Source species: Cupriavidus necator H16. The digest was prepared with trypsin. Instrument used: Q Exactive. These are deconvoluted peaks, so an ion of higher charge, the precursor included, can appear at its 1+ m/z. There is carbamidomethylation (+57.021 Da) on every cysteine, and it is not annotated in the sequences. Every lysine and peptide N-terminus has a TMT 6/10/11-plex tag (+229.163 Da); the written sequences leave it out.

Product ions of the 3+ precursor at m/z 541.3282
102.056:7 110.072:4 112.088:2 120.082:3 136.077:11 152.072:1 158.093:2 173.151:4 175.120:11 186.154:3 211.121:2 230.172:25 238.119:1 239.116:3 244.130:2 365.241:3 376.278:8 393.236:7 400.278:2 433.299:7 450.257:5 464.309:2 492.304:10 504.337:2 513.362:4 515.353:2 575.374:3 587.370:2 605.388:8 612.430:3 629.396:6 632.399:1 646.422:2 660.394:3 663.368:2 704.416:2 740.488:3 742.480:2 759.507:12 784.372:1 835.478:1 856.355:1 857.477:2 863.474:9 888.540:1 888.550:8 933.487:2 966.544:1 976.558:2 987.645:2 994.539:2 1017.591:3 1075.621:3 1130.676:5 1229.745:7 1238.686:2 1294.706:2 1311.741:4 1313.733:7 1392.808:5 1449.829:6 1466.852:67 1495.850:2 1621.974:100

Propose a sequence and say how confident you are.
{"YVLEELNKR": 0.99}

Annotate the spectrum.
102.06 imm E, 112.09 imm R-NH3, 136.08 imm Y, 158.09 y1-NH3, 175.12 y1, 230.17 cleaved tag, 365.24 a1, 393.24 b1, 464.31 a2, 492.30 b2, 515.35 y2-NH3, 605.39 b3, 629.40 y3-NH3, 646.42 y3, 742.48 y4-NH3, 759.51 y4, 835.48 a5, 863.47 b5, 888.55 y5, 976.56 b6, 1017.59 y6, 1130.68 y7, 1229.75 y8, 1621.97 parent